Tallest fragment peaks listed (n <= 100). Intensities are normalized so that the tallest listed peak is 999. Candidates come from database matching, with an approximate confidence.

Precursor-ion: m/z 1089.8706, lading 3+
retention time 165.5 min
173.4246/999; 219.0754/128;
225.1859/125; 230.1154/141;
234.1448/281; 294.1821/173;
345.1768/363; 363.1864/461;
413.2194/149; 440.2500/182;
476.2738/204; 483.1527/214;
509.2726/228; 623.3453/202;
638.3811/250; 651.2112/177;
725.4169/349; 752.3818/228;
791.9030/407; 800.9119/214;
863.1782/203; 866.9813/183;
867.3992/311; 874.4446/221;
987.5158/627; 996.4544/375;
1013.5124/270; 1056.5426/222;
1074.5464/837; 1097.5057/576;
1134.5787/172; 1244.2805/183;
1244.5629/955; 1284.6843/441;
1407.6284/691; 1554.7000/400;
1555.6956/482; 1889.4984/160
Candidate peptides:
  SDFPAKEVLSPITQSLFYFTEDEFIESK (prob. 99%)
Mods: none | Molecular formula: C152H223N31O49 | Calculated monoisotopic mass: 3266.5911 Da | Bonds covered: 16 of 27 | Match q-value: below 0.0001 | Protein: Anaerobic sulfite reductase subunit AsrA (asrA, A0ABV1DC28) | Observed mass: 3266.590 Da | Order taken from the database: S1-V8, P11-I12, T13-S15, S27-K28
Fragment annotation: int. TQ 230.1154, y2 234.1448, y3-H2O 345.1768, y3 363.1864, int. PITQ 440.2500, y4 476.2738, y5 623.3453, y6 752.3818, b15-H2O^2 791.9030, b15^2 800.9119, y7 867.3992, b8 874.4446, b9 987.5158, y8 996.4544, b10-H2O 1056.5426, b10 1074.5464, y9 1097.5057, y10 1244.5629, b12 1284.6843, y11 1407.6284, y12 1554.7000, y12+i 1555.6956

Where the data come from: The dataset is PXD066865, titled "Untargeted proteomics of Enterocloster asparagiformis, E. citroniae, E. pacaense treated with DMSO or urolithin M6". Anaerobic cultures treated 4 h with 50 µM urolithin M6 or DMSO; cells pelleted, PBS-washed, sonicated in Tris/NaCl lysis buffer with protease inhibitors; soluble proteins analysed by untargeted LC-MS/MS on an Orbitrap Fusion. Recorded for this sample: material: cell lysate; treatment: vehicle (DMSO); time: 4 h. Peptides were produced with trypsin as the protease. Mass spectrometer: Orbitrap Fusion.